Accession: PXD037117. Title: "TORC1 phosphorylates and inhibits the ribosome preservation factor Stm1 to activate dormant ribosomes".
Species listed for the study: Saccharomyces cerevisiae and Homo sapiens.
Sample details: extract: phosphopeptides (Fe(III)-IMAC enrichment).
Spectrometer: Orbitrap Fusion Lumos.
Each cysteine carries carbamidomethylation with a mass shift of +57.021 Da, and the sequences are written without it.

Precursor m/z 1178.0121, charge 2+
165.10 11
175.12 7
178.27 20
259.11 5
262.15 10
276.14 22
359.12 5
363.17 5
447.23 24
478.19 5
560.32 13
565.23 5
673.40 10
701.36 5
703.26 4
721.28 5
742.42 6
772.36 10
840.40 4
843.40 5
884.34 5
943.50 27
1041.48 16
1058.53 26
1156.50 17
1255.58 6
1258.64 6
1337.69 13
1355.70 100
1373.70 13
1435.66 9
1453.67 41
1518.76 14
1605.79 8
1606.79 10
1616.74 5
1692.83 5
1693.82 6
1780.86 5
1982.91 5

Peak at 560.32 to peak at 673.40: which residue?
Difference 113.08, in line with leucine or isoleucine (L/I) (residue mass 113.08).

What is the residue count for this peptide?
A total of 21 residues.

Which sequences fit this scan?
- FQSDSSSYPTVDSNS[Phospho]LLGQSR | confident

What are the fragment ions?
y1 +R	175.12
y2 +S	262.15
y4 +GQ	447.23
y5 +L	560.32
y6 +L	673.40
y7 +S[Phospho]	840.40
y9 +SN	1041.48
y10 +D	1156.50
y11 +V	1255.58
y13 +PT	1453.67
y14 +Y	1616.74
b2 +FQ	276.14
b3 +S	363.17
b4 +D	478.19
b5 +S	565.23
y7-H3PO4	742.42
y9-H3PO4	943.50
y10-H3PO4	1058.53
y12-H3PO4	1258.64
y13-H3PO4	1355.70
y13-H2O	1435.66
y14-H3PO4	1518.76
y15-H3PO4	1605.79
y16-H3PO4	1692.83
b2-NH3	259.11
b7-H2O	721.28
b8-H2O	884.34
y15-H3PO4 iso1	1606.79
y16-H3PO4 iso1	1693.82

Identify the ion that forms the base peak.
That's y13-H3PO4 at m/z 1355.70, in other words the last 13 residues (PTVDSNSLLGQSR), charge 1+ after loss of phosphoric acid.

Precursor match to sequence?
The error is +1.4 ppm relative to the theoretical m/z of 1178.0105.

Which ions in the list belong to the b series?
b2, b3, b4 and b5.

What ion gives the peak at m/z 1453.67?
Peak at m/z 1453.67, assigned y13: the last 13 residues (PTVDSNSLLGQSR), charge 1+.